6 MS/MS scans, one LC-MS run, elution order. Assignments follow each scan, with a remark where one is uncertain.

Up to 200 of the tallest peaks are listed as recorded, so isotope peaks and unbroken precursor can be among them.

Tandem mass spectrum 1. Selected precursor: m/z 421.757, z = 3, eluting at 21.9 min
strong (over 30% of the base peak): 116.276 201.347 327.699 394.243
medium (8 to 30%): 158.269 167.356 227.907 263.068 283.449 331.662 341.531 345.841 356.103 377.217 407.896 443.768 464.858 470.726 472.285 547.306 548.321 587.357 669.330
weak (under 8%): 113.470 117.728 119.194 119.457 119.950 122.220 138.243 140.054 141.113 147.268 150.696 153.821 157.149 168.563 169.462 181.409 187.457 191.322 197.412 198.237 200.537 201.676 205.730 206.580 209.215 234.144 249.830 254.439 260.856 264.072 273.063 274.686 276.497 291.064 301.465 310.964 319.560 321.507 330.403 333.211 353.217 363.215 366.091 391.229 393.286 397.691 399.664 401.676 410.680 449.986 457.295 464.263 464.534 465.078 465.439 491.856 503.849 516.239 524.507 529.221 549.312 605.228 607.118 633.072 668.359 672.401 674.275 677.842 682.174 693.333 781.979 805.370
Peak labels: -
Peptide: unidentified

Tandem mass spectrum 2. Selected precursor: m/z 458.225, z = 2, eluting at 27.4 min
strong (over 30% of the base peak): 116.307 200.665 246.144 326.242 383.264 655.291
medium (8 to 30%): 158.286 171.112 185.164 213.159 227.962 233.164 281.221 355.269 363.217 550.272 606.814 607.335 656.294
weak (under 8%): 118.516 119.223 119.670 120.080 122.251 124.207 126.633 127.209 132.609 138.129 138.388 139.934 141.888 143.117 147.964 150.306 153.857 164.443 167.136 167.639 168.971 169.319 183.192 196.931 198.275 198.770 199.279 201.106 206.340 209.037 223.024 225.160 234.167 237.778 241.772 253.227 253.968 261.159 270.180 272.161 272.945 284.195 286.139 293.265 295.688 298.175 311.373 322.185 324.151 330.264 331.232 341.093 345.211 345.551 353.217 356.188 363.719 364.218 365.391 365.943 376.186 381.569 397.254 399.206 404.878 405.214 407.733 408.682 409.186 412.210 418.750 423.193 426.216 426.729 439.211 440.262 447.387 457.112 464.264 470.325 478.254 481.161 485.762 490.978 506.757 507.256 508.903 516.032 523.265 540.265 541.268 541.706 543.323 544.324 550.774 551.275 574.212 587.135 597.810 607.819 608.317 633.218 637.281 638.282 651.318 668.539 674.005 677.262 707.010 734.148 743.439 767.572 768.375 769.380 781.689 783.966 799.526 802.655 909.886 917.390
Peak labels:
540.265	y4
655.291	y5 +D
768.375	y6 +L
261.159	b2 +FL
376.186	b3 +D
637.281	y5-H2O
233.164	a2
120.080	F immonium
234.167	a2 isotope
541.268	y4 isotope
638.282	y5-H2O isotope
656.294	y5 isotope
769.380	y6 isotope
Peptide: FLDTYEK
ID confidence: tentative

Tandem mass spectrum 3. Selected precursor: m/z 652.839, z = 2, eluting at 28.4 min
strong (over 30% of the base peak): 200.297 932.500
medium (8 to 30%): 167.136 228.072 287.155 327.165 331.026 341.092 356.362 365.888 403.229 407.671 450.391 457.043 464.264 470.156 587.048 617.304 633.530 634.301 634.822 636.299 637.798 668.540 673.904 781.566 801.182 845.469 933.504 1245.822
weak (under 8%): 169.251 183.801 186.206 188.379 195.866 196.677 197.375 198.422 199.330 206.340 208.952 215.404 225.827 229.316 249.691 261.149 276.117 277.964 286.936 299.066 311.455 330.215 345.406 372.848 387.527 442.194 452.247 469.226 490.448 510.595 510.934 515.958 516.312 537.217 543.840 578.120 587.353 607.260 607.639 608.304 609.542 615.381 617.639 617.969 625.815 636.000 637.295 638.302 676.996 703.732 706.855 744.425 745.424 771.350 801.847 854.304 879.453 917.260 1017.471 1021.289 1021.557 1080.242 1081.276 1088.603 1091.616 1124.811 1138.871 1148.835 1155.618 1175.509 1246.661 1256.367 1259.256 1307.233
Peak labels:
403.229	y4
516.312	y5 +I
615.381	y6 +V
744.425	y7 +E
845.469	y8 +T
932.500	y9 +S
1088.603	y11 +GV
442.194	b5-H2O
771.350	b8-H2O
745.424	y7 isotope
933.504	y9 isotope
Peptide: ESGVSTEVINAAK
ID confidence: good
Modified residues: none | Formula: C54H93N15O22 | Bonds covered: 7 of 12

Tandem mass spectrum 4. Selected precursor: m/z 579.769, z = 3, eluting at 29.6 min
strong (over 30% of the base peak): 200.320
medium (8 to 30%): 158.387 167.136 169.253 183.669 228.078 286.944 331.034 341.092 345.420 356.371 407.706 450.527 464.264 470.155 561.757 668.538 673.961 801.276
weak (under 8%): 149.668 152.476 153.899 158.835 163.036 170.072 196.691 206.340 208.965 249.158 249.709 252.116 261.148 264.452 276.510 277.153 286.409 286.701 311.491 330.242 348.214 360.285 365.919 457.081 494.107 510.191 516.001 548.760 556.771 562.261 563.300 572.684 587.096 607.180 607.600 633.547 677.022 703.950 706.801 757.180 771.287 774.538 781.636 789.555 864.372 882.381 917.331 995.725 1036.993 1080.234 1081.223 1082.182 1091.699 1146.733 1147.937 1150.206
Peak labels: -
Peptide: unknown

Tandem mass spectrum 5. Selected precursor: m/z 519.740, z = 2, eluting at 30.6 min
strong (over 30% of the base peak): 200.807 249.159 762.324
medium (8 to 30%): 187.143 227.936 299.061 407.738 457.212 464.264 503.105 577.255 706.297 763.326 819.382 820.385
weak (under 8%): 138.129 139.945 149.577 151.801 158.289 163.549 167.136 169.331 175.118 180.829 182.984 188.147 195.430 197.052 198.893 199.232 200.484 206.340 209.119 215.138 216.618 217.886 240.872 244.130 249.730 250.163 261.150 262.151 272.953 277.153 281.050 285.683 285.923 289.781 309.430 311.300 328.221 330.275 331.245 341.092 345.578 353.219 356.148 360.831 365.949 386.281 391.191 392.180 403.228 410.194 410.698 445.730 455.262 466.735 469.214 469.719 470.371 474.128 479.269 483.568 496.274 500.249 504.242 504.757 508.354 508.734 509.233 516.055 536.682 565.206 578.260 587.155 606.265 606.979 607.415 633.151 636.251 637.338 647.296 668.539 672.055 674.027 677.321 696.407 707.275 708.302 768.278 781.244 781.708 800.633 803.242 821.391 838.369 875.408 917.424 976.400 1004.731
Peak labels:
175.118	y1 +R
403.228	y3 +VE
647.296	y5 +ED
762.324	y6 +D
875.408	y7 +I
277.153	b2 +YI
392.180	b3 +D
636.251	b5 +ED
500.249	y4-H2O
249.159	a2
250.163	a2 isotope
763.326	y6 isotope
Peptide: YIDEDVER
ID confidence: speculative

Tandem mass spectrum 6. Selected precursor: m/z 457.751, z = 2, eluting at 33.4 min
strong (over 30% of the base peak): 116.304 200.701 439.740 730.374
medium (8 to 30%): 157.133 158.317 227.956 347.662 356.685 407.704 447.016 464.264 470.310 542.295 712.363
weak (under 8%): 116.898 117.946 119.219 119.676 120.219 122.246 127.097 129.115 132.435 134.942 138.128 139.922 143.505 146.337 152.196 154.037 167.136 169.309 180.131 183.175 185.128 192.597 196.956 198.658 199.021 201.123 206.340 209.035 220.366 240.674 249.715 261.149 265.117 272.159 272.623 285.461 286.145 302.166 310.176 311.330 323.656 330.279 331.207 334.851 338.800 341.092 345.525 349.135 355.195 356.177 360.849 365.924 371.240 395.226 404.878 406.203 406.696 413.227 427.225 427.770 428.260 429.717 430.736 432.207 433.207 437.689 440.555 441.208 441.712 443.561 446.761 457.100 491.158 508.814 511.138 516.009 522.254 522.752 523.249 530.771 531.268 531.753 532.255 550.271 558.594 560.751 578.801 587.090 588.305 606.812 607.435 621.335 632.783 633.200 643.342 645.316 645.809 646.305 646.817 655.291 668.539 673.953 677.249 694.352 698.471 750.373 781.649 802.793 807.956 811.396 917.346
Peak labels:
395.226	y3 +FTK
542.295	y4 +F
643.342	y5 +T
730.374	y6 +S
185.128	b2 +AL
272.159	b3 +S
712.363	y6-H2O
356.685	y6-H2O++
413.227	y7-H2O++
355.195	b4-H2O
750.373	b7-H2O
157.133	a2
Peptide: ALSTFFTK
ID confidence: speculative

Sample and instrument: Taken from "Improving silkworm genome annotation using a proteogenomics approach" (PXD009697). The sample was taken from Bombyx mori. Proteogenomic reannotation of the silkworm genome using about 9.8 million mass spectra pooled from earlier proteomics analyses of many silkworm tissues (silk glands, gonads, head, brain, endocrine glands, hemolymph, fat body, embryo) of domestic silkworm and posterior silk gland of wild silkworm. Spectra were searched to find new genes, splice variants and corrected gene models. Digestion: trypsin. The instrument was LTQ Orbitrap.